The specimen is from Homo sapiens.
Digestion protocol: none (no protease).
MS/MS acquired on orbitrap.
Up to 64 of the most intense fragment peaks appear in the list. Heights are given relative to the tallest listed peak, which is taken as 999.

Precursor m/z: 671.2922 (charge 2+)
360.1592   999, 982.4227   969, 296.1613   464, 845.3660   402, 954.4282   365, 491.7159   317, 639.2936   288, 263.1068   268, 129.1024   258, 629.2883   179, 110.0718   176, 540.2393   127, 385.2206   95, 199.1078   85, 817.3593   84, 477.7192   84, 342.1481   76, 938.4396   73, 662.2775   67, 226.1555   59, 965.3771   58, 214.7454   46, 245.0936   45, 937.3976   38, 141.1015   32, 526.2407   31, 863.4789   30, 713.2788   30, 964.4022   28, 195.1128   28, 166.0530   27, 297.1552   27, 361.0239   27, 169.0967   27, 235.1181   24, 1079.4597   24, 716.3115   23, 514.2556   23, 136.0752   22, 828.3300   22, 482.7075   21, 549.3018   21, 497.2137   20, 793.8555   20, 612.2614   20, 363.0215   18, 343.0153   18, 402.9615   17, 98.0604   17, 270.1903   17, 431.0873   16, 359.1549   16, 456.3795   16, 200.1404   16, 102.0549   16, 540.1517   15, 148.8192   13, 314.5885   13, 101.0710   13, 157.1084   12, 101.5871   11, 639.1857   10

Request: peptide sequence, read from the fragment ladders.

With m/z 671.2922 and charge 2+, the precursor has a neutral mass of 1340.570 Da.

Series: y; read from: C-terminus; start: water plus a proton (19.018):
y1 166.0530: +147.0352 = M(+15.99)
y2 263.1068: +97.0538 = P
y3 360.1592: +97.0524 = P
y4 497.2137: +137.0545 = H
y6 713.2788: +216.0651 = tentatively D + T, or E + S, order unknown
Whole peptide (MH+) minus the last y ion: 628.30 = unidentified residues

b ions: N-terminus first, starting mass one proton (1.007):
b2 270.1903: +269.1830 = tentatively L/I + R, order unknown
b3 385.2206: +115.0303 = D
b4 514.2556: +129.0350 = E
b5 629.2883: +115.0327 = D
b6 716.3115: +87.0232 = S
b7 845.3660: +129.0545 = E
b8 982.4227: +137.0567 = H
b9 1079.4597: +97.0370 = P
How far from the last b ion to MH+ minus water? 244.11 = tentatively F + P, or L/I + M, or M(+15.99) + P, order unknown

These steps get as far as [269.1830]DEDSEHPPM(ox), leaving the gaps open.

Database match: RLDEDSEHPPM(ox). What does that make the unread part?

The gap of 269.1830 is RL, calculated 269.185.
Total: 1340.567 Da calculated, 1340.570 Da from the precursor.

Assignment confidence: almost certain, 99%
Matched peaks:
mz,ion
102.0549,immonium E
110.0718,immonium H
166.0530,y1
195.1128,PP internal
199.1078,y2-CH4SO
235.1181,HP internal
245.0936,y2-H2O
263.1068,y2
270.1903,b2
296.1613,y3-CH4SO
342.1481,y3-H2O
360.1592,y3
385.2206,b3
482.7075,b8-H2O²⁺
491.7159,b8²⁺
497.2137,y4
514.2556,b4
540.2393,b9²⁺
612.2614,b5-NH3
629.2883,b5
639.2936,precursor-CH4SO²⁺
662.2775,precursor-H2O²⁺
713.2788,y6
716.3115,b6
828.3300,y7
845.3660,b7
954.4282,a8
964.4022,b8-H2O
965.3771,b8-NH3
982.4227,b8
1079.4597,b9